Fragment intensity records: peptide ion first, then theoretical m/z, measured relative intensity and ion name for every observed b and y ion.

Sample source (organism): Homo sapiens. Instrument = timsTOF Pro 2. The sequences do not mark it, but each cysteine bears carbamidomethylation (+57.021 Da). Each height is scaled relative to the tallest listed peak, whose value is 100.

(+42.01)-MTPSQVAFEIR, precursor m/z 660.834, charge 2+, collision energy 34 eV
BEGIN PEAKS
[564.314 100] y4;
[587.249 90] b5;
[949.510 83] y8;
[275.106 71] b2;
[734.420 61] y6;
[288.203 59] y2;
[417.246 55] y3;
[862.478 32] y7;
[635.351 17] y5;
[1046.563 17] y9
END PEAKS

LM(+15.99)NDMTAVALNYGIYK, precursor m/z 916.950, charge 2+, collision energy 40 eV
BEGIN PEAKS
[261.127 100] b2;
[941.509 75] y8;
[490.197 71] b4;
[870.472 59] y7;
[793.322 56] b7;
[722.285 51] b6;
[892.390 46] b8;
[757.388 43] y6;
[310.176 40] y2;
[375.170 40] b3;
[1040.578 35] y9;
[621.237 33] b5;
[643.345 31] y5;
[963.427 30] b9;
[423.260 29] y3;
[480.282 23] y4;
[1111.615 22] y10;
[1076.511 21] b10;
[1190.554 20] b11;
[1353.618 20] b12;
[1212.662 19] y11
END PEAKS

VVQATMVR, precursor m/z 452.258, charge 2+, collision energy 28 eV
BEGIN PEAKS
[705.371 100] y6;
[506.276 85] y4;
[577.313 75] y5;
[274.187 34] y2;
[630.328 23] b6;
[327.203 17] b3;
[499.287 15] b5;
[804.440 15] y7;
[405.228 13] y3
END PEAKS